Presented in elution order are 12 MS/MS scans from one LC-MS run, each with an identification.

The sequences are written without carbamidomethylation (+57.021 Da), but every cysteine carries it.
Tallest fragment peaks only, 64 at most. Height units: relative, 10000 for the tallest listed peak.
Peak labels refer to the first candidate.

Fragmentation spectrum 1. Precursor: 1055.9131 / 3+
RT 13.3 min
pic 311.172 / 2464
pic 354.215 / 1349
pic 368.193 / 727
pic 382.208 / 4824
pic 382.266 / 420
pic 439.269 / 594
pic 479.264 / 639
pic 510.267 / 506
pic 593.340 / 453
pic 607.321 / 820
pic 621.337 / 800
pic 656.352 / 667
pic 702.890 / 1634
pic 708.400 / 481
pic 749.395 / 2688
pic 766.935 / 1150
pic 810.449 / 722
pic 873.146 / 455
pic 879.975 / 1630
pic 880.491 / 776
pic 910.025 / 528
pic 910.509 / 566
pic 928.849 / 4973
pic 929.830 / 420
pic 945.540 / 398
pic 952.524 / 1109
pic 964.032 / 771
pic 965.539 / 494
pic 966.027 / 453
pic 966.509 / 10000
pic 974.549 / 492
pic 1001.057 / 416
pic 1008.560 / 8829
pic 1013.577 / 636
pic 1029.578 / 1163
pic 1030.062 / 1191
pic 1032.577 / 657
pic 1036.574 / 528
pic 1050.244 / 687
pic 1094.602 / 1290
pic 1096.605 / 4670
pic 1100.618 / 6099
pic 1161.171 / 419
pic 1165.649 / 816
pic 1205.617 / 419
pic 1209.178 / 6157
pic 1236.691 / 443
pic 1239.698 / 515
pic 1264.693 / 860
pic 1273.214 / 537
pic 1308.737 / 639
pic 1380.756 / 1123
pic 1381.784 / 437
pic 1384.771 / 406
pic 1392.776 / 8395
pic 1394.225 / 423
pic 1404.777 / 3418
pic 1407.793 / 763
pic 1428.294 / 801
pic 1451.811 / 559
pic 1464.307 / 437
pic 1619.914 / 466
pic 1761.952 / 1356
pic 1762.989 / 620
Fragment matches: 311.172: b4 | 354.215: a5 | 368.193: int(PAAQ) | 382.208: b5 | 439.269: int(PAAAK) | 479.264: b6 | 593.340: a8 | 621.337: b8 | 656.352: y7 | 702.890: y16++ | 749.395: b9 | 766.935: y17++ | 879.975: y19++ | 964.032: y21++ | 965.539: b21++ | 966.509: y11 | 974.549: b11 | 1001.057: b22++ | 1008.560: y33+++ | 1036.574: b23++ | 1050.244: precursor-NH3+++ | 1094.602: y12 | 1096.605: y24++ | 1100.618: b24++ | 1165.649: y13 | 1209.178: y26++ | 1236.691: y14 | 1239.698: b14 | 1264.693: y27-NH3++ | 1273.214: y27++ | 1308.737: y28++ | 1392.776: y30++ | 1404.777: y16 | 1407.793: b16 | 1428.294: y31++ | 1761.952: b19
Rank 1: AAPAAPAAQPKPPAPAPEKPAAAKPAAAPAQAGGR
P(correct): 90%
Other contenders: none in contention
Bond coverage: 17 of 34

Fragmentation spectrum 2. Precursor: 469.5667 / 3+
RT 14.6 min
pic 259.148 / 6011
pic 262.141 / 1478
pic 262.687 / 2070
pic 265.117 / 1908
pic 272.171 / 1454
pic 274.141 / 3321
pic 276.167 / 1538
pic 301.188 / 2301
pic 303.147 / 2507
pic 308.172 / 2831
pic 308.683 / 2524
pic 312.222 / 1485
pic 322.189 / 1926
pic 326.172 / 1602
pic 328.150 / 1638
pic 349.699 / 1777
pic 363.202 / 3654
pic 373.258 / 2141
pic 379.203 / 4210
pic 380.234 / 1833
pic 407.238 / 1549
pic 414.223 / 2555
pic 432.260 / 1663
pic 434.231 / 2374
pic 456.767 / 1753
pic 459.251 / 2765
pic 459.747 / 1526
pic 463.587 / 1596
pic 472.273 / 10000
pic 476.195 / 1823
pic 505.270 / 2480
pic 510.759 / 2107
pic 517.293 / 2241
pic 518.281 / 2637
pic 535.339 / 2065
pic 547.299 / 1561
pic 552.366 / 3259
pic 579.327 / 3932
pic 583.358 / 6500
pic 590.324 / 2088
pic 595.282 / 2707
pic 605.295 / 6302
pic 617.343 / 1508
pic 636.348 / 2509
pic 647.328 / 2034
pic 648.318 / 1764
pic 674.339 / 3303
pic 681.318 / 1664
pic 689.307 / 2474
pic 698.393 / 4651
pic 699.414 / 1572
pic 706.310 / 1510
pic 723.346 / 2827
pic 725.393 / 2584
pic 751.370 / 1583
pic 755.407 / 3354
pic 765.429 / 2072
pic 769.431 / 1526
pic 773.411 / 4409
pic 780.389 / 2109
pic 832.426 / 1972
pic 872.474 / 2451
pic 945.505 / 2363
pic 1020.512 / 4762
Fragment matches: 303.147: y5++ | 379.203: y3 | 476.195: b4 | 605.295: y5 | 689.307: b7 | 832.426: y8
Rank 1: SHHNVGGLPETMK
P(correct): 90%
Other contenders: none in contention
Bond coverage: 5 of 12

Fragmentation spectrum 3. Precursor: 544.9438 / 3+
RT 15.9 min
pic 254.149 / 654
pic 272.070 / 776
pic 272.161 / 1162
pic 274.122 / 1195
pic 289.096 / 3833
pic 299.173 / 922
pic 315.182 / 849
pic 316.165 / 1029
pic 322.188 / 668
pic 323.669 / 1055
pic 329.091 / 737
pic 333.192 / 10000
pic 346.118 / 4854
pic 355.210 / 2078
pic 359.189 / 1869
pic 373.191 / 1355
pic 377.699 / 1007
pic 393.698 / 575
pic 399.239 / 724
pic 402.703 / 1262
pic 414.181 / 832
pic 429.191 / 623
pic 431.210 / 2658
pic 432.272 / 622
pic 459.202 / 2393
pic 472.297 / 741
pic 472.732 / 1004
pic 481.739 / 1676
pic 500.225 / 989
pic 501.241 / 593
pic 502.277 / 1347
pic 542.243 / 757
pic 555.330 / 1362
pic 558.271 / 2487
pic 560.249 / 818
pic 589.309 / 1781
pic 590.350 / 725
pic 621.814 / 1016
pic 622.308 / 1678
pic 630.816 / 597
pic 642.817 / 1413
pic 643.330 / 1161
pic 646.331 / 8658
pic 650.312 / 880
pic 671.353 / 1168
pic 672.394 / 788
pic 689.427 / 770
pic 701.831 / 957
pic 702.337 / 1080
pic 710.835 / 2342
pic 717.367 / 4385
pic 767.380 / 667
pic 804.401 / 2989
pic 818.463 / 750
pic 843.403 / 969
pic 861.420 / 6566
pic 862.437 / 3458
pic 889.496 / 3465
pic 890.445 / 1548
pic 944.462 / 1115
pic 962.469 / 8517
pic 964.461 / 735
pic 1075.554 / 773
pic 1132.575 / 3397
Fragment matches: 254.149: int(GIT-H2O) | 272.161: int(GIT) | 274.122: int(LC) | 289.096: int(CQ) | 299.173: int(QGI) | 323.669: y6++ | 346.118: int(CQG) | 355.210: y3 | 359.189: y7++ | 373.191: b3 | 393.698: y8-H2O++ | 402.703: y8++ | 429.191: int(GSFH) | 431.210: y9++ | 459.202: int(LCQG) | 472.732: y10-H2O++ | 481.739: y10++ | 502.277: y4 | 558.271: b5 | 589.309: y5 | 621.814: y13-H2O++ | 622.308: y13-NH3++ | 630.816: y13++ | 646.331: y6 | 671.353: b6 | 701.831: y14-H2O++ | 702.337: y14-H2O++ M+1 | 710.835: y14++ | 717.367: y7 | 767.380: y15++ | 804.401: y8 | 843.403: y9-H2O | 861.420: y9 | 944.462: y10-H2O | 962.469: y10 | 1075.554: y11 | 1132.575: y12
Rank 1: VLCQGITGSAGSFHAK
P(correct): 99%
Other contenders: none in contention
Bond coverage: 13 of 15

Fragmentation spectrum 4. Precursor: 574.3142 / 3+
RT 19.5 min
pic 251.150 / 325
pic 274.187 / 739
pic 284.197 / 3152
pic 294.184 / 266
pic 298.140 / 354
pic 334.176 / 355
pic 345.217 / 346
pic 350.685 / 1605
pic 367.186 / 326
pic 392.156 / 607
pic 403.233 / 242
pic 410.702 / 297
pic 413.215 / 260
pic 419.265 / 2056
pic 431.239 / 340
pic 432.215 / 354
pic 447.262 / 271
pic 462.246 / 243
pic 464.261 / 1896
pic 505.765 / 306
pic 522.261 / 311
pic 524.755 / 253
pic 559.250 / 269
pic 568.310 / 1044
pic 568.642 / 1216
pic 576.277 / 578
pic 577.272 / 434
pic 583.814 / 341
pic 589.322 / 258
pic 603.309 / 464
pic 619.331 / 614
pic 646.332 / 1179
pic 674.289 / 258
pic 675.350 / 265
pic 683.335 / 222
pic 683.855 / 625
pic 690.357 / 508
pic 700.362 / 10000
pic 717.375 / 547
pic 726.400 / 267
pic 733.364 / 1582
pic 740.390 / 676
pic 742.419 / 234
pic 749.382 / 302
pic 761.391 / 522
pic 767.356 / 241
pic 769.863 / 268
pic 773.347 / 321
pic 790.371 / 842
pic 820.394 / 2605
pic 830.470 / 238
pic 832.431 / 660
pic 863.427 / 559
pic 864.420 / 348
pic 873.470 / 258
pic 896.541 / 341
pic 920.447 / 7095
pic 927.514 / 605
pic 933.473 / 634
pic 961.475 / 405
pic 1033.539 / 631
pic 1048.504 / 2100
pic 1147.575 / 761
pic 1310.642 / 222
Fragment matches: 505.765: y8++ | 568.310: precursor-H2O+++ | 568.642: precursor-NH3+++ | 583.814: y10++ | 619.331: y11++ | 675.350: y12-NH3++ | 683.855: y12++ | 726.400: y6 | 740.390: y13++ | 873.470: y7
Rank 1: QLLEAGVHFGHQTKR
P(correct): 90%
Other contenders: none in contention
Bond coverage: 7 of 14
Apparently also in the isolation window: LANNYVDISSGSAHFK, charge 3, m/z 574.95; its peaks: 413.215: b4 | 431.239: y3 | 576.277: b5 | 646.332: y6 | 733.364: y7 | 790.371: b7 | 820.394: y8 | 933.473: y9 | 1048.504: y10 | 1147.575: y11 | 1310.642: y12

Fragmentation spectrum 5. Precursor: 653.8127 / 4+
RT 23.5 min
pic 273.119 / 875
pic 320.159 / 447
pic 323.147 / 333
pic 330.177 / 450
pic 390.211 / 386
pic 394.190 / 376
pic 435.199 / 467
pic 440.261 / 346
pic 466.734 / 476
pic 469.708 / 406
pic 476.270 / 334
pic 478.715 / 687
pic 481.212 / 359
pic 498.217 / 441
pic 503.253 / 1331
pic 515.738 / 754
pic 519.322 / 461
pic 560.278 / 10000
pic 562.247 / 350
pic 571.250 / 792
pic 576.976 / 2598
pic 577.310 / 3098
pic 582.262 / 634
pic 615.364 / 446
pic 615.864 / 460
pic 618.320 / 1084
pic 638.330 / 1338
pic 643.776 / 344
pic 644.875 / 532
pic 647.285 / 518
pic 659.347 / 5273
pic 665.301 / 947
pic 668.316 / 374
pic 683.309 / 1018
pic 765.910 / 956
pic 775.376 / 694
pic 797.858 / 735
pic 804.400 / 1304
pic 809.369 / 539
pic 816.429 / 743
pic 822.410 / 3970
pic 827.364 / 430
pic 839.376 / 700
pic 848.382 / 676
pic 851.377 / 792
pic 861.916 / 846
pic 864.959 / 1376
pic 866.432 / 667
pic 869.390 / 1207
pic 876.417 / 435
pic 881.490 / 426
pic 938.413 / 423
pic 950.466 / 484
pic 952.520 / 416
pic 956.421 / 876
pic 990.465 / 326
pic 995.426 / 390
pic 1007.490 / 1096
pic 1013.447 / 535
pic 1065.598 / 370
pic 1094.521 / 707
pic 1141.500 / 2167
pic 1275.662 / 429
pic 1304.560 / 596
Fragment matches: 390.211: y3 | 394.190: y6-NH3++ | 618.320: y5 | 668.316: b13++ | 797.858: b16++ | 804.400: y6 | 839.376: b17-H2O++ | 848.382: b17++
Rank 1: GRESAPGEVHSVESGDTLWDLSQR
P(correct): 90%
Other contenders: none in contention
Bond coverage: 6 of 23

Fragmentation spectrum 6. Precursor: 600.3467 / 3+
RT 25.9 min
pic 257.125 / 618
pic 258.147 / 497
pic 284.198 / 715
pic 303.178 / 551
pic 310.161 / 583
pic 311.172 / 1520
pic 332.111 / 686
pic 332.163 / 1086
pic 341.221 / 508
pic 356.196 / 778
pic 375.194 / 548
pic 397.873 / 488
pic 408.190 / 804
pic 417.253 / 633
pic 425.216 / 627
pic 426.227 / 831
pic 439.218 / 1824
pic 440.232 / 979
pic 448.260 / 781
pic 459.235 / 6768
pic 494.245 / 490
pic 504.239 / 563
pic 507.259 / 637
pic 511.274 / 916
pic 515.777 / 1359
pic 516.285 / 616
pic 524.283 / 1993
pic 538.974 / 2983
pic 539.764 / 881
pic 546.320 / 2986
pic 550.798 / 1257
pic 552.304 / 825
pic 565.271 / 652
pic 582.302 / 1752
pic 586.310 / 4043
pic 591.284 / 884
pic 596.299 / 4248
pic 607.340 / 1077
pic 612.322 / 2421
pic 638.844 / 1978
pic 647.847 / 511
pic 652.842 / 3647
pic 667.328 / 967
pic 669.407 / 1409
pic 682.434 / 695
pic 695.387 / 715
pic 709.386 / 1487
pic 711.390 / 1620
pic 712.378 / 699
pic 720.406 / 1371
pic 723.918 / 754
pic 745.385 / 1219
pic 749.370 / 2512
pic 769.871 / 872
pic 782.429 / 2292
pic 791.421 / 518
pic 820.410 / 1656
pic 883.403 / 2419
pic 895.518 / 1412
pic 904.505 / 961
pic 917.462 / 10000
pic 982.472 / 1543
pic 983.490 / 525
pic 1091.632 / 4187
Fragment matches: 257.125: int(AAN) | 284.198: int(VIA) | 303.178: y3 | 311.172: int(NVP) | 356.196: y7++ | 425.216: int(PAAAN) | 440.232: y4 | 448.260: y9++ | 494.245: y5-NH3 | 511.274: y5 | 524.283: int(PAAANV) | 538.974: y17+++ | 546.320: y11++ | 612.322: y6 | 711.390: y7 | 723.918: y15++ | 782.429: y8 | 895.518: y9 | 1091.632: y11
Rank 1: ALPAAANVPVIAVTAHAGR
P(correct): 99%
Other contenders: none in contention
Bond coverage: 10 of 18
Apparently also in the isolation window: IAEVLRPHDCLIVTDDIYEK, charge 4, m/z 600.56; its peaks: 439.218: y3 | 552.304: y4 | 667.328: y5 | 883.403: y7 | 982.472: y8

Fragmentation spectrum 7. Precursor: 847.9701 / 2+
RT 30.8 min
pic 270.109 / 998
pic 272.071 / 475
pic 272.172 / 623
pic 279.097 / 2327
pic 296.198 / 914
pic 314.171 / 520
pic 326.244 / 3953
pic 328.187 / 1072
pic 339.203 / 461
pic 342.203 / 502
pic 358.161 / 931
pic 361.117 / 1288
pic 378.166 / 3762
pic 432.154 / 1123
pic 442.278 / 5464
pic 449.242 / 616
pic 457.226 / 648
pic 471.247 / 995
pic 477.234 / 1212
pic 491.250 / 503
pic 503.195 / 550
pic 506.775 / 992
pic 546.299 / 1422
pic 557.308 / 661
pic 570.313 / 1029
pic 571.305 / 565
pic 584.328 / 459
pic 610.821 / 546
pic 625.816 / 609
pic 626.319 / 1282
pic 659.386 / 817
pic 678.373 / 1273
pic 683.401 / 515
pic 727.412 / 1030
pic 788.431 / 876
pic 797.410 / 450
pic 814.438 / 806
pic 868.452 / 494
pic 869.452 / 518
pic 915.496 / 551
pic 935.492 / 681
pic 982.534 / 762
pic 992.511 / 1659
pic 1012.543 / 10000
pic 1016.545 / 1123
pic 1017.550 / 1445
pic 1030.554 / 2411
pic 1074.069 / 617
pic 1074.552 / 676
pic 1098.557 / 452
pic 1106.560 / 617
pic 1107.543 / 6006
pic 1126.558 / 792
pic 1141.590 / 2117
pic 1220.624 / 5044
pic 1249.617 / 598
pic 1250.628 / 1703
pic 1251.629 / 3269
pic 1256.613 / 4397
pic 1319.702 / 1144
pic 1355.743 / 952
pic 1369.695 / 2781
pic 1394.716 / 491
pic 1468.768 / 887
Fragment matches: 326.244: b3 | 328.187: int(VLD) | 358.161: int(LDE) | 442.278: y4 | 449.242: y9-H2O++ | 506.775: y10++ | 557.308: y5 | 571.305: y11++ | 683.401: b6 | 727.412: y7 | 797.410: y8-NH3 | 814.438: y8 | 915.496: y9 | 1012.543: y10 | 1141.590: y11 | 1256.613: y12 | 1369.695: y13 | 1468.768: y14
Rank 1: LLVLDEPTSGLDPLGR
P(correct): 99%
Other contenders: none in contention
Bond coverage: 10 of 15

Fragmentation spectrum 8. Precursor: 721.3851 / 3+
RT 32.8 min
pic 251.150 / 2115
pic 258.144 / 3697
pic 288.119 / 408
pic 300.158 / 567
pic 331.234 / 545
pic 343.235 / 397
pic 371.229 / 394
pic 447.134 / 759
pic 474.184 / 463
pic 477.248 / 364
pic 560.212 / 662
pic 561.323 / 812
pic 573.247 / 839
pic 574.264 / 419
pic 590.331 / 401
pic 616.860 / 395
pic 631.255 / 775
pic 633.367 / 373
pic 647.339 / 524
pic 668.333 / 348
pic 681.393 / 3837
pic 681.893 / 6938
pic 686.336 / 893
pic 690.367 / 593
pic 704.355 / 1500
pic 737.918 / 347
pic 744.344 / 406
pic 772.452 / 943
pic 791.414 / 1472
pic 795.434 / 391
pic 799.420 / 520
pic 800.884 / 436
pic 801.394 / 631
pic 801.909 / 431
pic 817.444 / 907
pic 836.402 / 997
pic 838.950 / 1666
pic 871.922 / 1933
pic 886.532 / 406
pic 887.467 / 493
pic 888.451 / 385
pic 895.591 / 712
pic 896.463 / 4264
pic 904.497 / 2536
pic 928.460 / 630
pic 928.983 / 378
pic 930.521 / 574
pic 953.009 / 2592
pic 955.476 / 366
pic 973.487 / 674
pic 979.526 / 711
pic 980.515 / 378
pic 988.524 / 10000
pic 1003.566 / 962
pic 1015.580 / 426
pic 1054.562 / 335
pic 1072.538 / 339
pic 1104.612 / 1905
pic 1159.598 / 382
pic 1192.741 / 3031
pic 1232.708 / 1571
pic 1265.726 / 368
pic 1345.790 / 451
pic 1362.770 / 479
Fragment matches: 258.144: b3 | 331.234: y3 | 343.235: a4 | 371.229: b4 | 447.134: int(DSDE) | 561.323: y5 | 616.860: y11++ | 690.367: y6 | 737.918: y13++ | 791.414: y7 | 795.434: y14++ | 838.950: y15++ | 887.467: y8-NH3 | 896.463: y16++ | 904.497: y8 | 953.009: y17++ | 979.526: y18-H2O++ | 988.524: y18++ | 1003.566: y9 | 1104.612: y10 | 1232.708: y11 | 1345.790: y12
Rank 1: SVAIDSDEIKTVLTETELAK
P(correct): 99%
Other contenders: none in contention
Bond coverage: 15 of 19
Apparently also in the isolation window: DATGEVIIPPGPQLGGLVVEAK, charge 3, m/z 720.74; its peaks: 288.119: b3 | 474.184: b5 | 573.247: b6 | 686.336: b7 | 772.452: y8 | 799.420: b8

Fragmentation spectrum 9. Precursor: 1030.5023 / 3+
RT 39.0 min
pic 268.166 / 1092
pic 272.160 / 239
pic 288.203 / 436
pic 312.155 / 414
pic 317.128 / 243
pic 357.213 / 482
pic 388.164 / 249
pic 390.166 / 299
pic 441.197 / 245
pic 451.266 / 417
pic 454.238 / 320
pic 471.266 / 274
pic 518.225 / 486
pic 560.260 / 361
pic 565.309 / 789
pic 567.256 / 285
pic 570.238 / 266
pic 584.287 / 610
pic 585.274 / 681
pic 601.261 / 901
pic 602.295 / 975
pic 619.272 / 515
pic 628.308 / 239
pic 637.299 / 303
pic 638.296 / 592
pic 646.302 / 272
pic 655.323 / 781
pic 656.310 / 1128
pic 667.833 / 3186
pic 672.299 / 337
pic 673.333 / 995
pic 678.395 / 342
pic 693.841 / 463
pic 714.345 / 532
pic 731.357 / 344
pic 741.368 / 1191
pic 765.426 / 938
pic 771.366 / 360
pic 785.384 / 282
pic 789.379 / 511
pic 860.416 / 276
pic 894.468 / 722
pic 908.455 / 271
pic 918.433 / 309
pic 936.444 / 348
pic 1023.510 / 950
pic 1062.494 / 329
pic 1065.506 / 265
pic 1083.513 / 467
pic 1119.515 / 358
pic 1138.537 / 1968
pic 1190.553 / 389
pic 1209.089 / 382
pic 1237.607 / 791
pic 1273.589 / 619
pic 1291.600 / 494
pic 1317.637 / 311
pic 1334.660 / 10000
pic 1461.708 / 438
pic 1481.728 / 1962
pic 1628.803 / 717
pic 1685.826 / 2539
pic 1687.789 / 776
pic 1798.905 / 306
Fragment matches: 268.166: b3-H2O | 272.160: int(TIG) | 288.203: y2 | 312.155: int(PVD) | 317.128: int(ANM) | 357.213: b4 | 388.164: int(ANMA) | 390.166: int(PEY) | 441.197: int(PVDE) | 451.266: y3 | 518.225: int(PEYGA) | 565.309: y4 | 570.238: int(PVDEE) | 584.287: b6-H2O | 585.274: b6-NH3 | 602.295: b6 | 619.272: int(PEYGAT) | 655.323: b7-H2O | 656.310: b7-NH3 | 667.833: y11++ | 673.333: b7 | 678.395: y5 | 741.368: y12++ | 765.426: y6 | 894.468: y7 | 1023.510: y8 | 1062.494: b10 | 1119.515: b11 | 1138.537: y9 | 1190.553: b12 | 1209.089: y21++ | 1237.607: y10 | 1273.589: b13-H2O | 1291.600: b13 | 1317.637: y11-NH3 | 1334.660: y11 | 1461.708: b15 | 1481.728: y12 | 1628.803: y13 | 1685.826: y14 | 1798.905: y15
Rank 1: ATIANMAPEYGATIGFFPVDEESLNYLR
P(correct): 99%
Other contenders: none in contention
Bond coverage: 20 of 27

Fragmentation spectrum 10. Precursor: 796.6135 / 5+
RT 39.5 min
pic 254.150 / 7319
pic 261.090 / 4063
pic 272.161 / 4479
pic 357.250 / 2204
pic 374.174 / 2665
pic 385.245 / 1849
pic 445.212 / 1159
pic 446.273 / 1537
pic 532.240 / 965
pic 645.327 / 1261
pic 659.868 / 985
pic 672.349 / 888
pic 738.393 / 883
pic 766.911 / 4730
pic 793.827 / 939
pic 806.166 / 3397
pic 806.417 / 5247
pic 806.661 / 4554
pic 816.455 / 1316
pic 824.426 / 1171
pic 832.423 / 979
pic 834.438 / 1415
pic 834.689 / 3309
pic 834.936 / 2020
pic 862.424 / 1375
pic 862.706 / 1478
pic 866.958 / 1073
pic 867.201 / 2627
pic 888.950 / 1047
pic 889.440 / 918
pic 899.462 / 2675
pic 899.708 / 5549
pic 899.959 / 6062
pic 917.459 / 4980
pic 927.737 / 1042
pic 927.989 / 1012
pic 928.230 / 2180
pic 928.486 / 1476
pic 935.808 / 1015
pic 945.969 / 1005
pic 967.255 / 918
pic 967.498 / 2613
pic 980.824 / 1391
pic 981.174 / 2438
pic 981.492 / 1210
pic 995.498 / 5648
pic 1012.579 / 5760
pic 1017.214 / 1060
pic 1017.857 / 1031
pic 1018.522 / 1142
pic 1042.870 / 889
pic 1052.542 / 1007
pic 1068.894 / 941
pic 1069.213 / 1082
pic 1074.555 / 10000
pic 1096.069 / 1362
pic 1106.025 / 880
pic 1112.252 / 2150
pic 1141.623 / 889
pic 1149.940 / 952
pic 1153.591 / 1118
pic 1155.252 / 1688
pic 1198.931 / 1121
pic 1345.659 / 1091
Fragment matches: 254.150: b3-H2O | 261.090: int(ME) | 272.161: b3 | 357.250: a4 | 374.174: int(LME) | 385.245: b4 | 445.212: int(ALME) | 446.273: y4 | 645.327: b6 | 738.393: y13++ | 766.911: y14++ | 816.455: y7 | 824.426: y15++ | 888.950: y16++ | 917.459: y17++ | 980.824: y27+++ | 995.498: y19++ | 1012.579: y9 | 1018.522: y28+++ | 1074.555: y30+++ | 1112.252: y31+++ | 1155.252: y32+++ | 1198.931: y33+++ | 1345.659: y25++
Rank 1: LSALMELPAIHIFTHDSIGVGEDGPTHQPVEQLASLR
P(correct): 90%
Other contenders: none in contention
Bond coverage: 17 of 36

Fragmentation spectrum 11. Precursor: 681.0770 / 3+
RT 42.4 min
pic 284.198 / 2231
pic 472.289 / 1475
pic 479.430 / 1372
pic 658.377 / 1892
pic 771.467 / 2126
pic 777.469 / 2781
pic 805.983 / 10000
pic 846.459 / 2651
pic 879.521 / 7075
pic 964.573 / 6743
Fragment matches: 284.198: b3 | 658.377: y5 | 771.467: y6 | 777.469: y15++ | 805.983: y16++ | 879.521: y17++ | 964.573: y19++
Rank 1: IGLFGGAGVGKTVLLQELIR
P(correct): 90%
Other contenders: none in contention
Bond coverage: 6 of 19

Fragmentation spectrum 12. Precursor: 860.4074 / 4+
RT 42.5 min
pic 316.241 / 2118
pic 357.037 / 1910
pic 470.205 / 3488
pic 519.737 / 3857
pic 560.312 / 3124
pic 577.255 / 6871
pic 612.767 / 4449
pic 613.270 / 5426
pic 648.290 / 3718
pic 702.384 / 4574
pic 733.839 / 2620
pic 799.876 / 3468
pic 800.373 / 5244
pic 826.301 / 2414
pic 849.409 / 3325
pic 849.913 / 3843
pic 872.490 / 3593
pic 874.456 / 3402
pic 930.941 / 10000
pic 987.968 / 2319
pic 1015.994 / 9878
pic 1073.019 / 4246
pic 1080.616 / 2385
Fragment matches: 470.205: b8++ | 519.737: b9++ | 577.255: b10++ | 612.767: b11++ | 613.270: b11++ M+1 | 648.290: b12++ | 799.876: y17++ | 800.373: y17++ M+1 | 849.409: y18++ | 849.913: y18++ M+1 | 930.941: y19++ | 1015.994: y21++
Rank 1: QHNEDAMLVDAALGLYVVADGMGGHAAGEVASNR
P(correct): 90%
Other contenders: none in contention
Bond coverage: 9 of 33

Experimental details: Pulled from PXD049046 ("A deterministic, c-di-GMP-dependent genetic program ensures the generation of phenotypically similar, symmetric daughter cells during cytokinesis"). The specimen is from Myxococcus xanthus. Conditions of this sample: material: cells; treatment: biotin 100 µM and cephalexin 35 µg/ml; time: 4 h; medium: 1% CTT liquid medium; extract: streptavidin enrichment of biotinylated proteins, on-bead tryptic digest. The sample was digested using trypsin. The instrument in this experiment was Orbitrap Exploris 480; ions were fragmented by HCD.